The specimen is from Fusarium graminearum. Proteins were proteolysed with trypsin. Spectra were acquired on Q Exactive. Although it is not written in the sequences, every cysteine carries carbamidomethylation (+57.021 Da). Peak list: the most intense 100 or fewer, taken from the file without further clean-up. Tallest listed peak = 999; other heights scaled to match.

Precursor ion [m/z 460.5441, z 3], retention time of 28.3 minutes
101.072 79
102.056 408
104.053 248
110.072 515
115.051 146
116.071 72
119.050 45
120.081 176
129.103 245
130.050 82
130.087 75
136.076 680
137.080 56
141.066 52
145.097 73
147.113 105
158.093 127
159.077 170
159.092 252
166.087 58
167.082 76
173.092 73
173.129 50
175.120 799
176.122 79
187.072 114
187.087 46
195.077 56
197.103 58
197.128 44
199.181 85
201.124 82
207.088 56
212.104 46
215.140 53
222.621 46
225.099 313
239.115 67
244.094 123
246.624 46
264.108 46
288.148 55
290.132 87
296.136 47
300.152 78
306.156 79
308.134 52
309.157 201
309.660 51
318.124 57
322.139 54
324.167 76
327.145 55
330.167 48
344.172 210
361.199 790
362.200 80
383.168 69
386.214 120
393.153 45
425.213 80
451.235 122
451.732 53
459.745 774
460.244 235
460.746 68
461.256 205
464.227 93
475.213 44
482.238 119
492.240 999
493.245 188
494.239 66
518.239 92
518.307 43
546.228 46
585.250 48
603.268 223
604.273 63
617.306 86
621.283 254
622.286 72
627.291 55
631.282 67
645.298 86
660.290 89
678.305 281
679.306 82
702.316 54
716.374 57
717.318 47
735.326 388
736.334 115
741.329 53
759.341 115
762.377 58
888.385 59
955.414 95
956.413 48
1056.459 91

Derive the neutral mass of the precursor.
Mass (neutral) 1378.610 Da, computed as (m/z − 1.00728) × 3.

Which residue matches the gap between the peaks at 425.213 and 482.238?
Observed difference: 57.025. Matching residue: glycine (G). Residue mass: 57.021.

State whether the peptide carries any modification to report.
No.

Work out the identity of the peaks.
175.120 is y1, 361.199 is y2, 492.240 is y3, 246.624 is y3^2+, 621.283 is y4, 678.305 is y5, 735.326 is y6, 955.414 is y8, 1056.459 is y9, 324.167 is b3, 425.213 is b4, 482.238 is b5, 645.298 is b6, 702.316 is b7, 759.341 is b8, 888.385 is b9, 158.093 is y1-NH3, 344.172 is y2-NH3, 475.213 is y3-NH3, 603.268 is y4-H2O, 660.290 is y5-H2O, 717.318 is y6-H2O, 306.156 is b3-H2O, 464.227 is b5-H2O, 627.291 is b6-H2O, 741.329 is b8-H2O, 617.306 is a6, 115.051 is internal GG, 141.066 is internal TG-H2O, 159.077 is internal TG, 187.072 is internal GE, 197.103 is internal SH-CO, 207.088 is internal SH-H2O, 225.099 is internal SH, 239.115 is internal HT, 244.094 is internal GGE, 296.136 is internal HTG, 322.139 is internal TGY, 383.168 is internal SHTG, 102.056 is E immonium, 104.053 is M immonium, 110.072 is H immonium, 136.076 is Y immonium, 159.092 is W immonium, 137.080 is Y immonium 13C, 176.122 is y1 13C, 362.200 is y2 13C, 493.245 is y3 13C, 604.273 is y4-H2O 13C, 622.286 is y4 13C, 679.306 is y5 13C, 736.334 is y6 13C, 956.413 is y8 13C

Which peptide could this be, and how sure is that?
#1 VSHTGYGGEMWR | 99%

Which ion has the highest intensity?
For m/z 492.240, the assignment is y3: the last 3 residues (MWR), charge 1+.

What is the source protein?
Uncharacterized protein (MDCFG202_LOCUS232233, A0A9N8RCJ1, Gibberella zeae), residues 103 to 114; number of other genes with the same peptide: 1.